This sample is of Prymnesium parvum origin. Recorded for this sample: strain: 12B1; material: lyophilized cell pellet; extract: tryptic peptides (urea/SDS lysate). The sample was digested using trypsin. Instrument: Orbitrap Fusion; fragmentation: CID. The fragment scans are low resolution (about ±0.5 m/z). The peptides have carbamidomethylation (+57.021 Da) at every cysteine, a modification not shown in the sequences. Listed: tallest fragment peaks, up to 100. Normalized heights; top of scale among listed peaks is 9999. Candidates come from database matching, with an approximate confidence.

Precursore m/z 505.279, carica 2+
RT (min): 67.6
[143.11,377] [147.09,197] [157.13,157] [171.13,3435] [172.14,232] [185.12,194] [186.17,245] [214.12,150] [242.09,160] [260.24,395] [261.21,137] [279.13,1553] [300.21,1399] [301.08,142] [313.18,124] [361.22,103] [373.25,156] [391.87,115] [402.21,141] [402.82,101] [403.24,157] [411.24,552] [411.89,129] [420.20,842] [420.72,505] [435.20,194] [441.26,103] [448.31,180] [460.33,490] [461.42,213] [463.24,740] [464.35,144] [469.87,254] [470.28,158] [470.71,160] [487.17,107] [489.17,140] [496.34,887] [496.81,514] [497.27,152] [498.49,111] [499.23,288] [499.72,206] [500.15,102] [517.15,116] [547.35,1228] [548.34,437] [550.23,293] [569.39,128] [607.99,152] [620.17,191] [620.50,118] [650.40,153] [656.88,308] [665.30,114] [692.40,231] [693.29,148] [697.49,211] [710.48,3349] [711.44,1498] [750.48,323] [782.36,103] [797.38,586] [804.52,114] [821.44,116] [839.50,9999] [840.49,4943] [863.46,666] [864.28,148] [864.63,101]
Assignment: AVEYSSLLK
ID confidence: very strong, 99%
Mods: none | Molecular formula: C46H76N10O15 | Theoretical neutral mass: 1008.5492 Da | Bond coverage: 7 of 8 | Protein: AP-1 complex subunit gamma (AB1Y20_000295, A0AB34K4Y2) | Residues: 564-572 | Organism: Prymnesium parvum
Peak labels: a2 143.11; b2 171.13; y2 260.24; b3 300.21; y7-H2O++ 411.24; y7++ 420.20; y4 460.33; b4 463.24; b4 M+1 464.35; y8++ 469.87; prec-H2O++ 496.34; y5 547.35; y5 M+1 548.34; b5 550.23; y6-H2O 692.40; y6 710.48; y6 M+1 711.44; b7 750.48; y7 839.50; y7 M+1 840.49; b8 863.46; b8 M+1 864.28